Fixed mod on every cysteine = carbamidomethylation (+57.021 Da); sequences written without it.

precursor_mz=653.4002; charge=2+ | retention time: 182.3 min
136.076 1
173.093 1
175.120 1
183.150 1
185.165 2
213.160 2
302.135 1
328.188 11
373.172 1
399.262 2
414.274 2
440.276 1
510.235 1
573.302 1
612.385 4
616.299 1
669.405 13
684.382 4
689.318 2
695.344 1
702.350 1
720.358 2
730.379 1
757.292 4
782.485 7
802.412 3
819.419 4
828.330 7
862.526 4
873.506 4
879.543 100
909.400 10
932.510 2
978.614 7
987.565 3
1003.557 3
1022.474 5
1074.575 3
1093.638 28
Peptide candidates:
* IVDVPIGPGLLGR	firm
PTMs: none | Elemental formula: C60H104N16O16 | Explained intensity: 70% | Observed mass: 1304.786 Da | Order not fixed by the main ion series: I1-V2, P8-G12
Assigned peaks:
136.076 1 ?
173.093 1 ?
175.120 1 y1
183.150 1 ?
185.165 2 a2
213.160 2 b2
302.135 1 ?
328.188 11 b3
373.172 1 ?
399.262 2 ?
414.274 2 ?
440.276 1 y9++
510.235 1 ?
573.302 1 ?
612.385 4 y6
616.299 1 ?
669.405 13 y7
684.382 4 ?
689.318 2 ?
695.344 1 ?
702.350 1 ?
720.358 2 ?
730.379 1 ?
757.292 4 ?
782.485 7 y8
802.412 3 ?
819.419 4 ?
828.330 7 ?
862.526 4 ?
873.506 4 ?
879.543 100 y9
909.400 10 ?
932.510 2 ?
978.614 7 y10
987.565 3 ?
1003.557 3 ?
1022.474 5 ?
1074.575 3 ?
1093.638 28 y11

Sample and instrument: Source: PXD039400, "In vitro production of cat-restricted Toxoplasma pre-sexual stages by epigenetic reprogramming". Species listed for the study: Homo sapiens and Toxoplasma gondii RH. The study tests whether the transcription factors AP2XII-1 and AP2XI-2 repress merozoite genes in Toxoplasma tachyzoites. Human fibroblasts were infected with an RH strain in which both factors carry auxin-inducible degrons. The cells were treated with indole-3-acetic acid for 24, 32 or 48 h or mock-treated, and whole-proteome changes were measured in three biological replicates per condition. The sample: strain: RH AP2XII-1 mAID / AP2XI-2 mAID; material: infected human foreskin fibroblast cells; genotype: AP2XII-1 and AP2XI-2 conditional double knockdown (auxin-inducible degron); treatment: indole-3-acetic acid (AP2 depletion); time: 48 h; medium: DMEM with 10% fetal bovine serum. The digestion used trypsin. Acquisition was done on Q Exactive HF.